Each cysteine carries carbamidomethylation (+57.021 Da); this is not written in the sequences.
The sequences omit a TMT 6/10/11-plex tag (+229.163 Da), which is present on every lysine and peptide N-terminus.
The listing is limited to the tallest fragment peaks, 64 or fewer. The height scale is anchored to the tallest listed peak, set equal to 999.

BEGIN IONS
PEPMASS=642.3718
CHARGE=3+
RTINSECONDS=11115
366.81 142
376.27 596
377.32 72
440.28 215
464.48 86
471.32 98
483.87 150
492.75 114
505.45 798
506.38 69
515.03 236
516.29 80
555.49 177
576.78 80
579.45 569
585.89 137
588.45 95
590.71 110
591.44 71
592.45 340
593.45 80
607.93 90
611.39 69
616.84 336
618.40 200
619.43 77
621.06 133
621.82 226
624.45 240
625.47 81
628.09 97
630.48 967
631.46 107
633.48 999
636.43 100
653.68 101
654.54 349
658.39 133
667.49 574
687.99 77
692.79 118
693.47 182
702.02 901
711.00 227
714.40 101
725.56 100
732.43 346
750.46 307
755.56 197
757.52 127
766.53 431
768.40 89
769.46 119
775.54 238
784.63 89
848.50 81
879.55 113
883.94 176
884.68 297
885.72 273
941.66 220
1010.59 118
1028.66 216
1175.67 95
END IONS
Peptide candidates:
* ILVSIGESFGTSEK	almost certain
Modifications: only the fixed ones
Molecular formula: C81[13C]8H147N17[15N]2O27
Error: +0.7 ppm
Intensity explained: 59%
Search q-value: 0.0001
Source protein: Retinoblastoma-associated protein (RB1, P06400)
Residues: 831-844
Taxon: Homo sapiens
Observed mass: 1924.094 Da
Order not shown by the fragments: I1-V3, S4-I5, G6-E7
Fragment assignments: 376.27 (y1) | 377.32 (y1 isotope) | 471.32 (b7 2+) | 492.75 (y7 2+) | 505.45 (y2) | 506.38 (y2 isotope) | 515.03 (b8 2+) | 555.49 (b3) | 576.78 (y9-H2O 2+) | 579.45 (b9-H2O 2+) | 585.89 (y9 2+) | 588.45 (b9 2+) | 592.45 (y3) | 593.45 (y3 isotope) | 607.93 (b10-H2O 2+) | 616.84 (b10 2+) | 624.45 (b4-H2O) | 625.47 (b4-H2O isotope) | 636.43 (prec-H2O 3+) | 658.39 (b11-H2O 2+) | 667.49 (b11 2+) | 693.47 (y4) | 702.02 (b12-H2O 2+) | 711.00 (b12 2+) | 732.43 (y5-H2O) | 750.46 (y5) | 755.56 (b5) | 766.53 (b13-H2O 2+) | 775.54 (b13 2+) | 784.63 (a6) | 879.55 (y6-H2O) | 941.66 (b7) | 1028.66 (b8) | 1175.67 (b9)

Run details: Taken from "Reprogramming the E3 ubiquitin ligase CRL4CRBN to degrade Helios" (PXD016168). organism=Homo sapiens. Conditions of this sample: run type: fraction series; strain: Jurkat; material: cells; health: T-cell acute lymphoblastic leukemia cell line; time: 4 hours; tmt channels: vehicle (DMSO) x3, ALV1 1 µM, ALV2 1 µM; fraction: 10. Proteolytic enzyme: trypsin. Fragmentation was carried out by CID, with Orbitrap Fusion Lumos as the instrument. Fragment masses are of low resolution, good to about 0.5 m/z.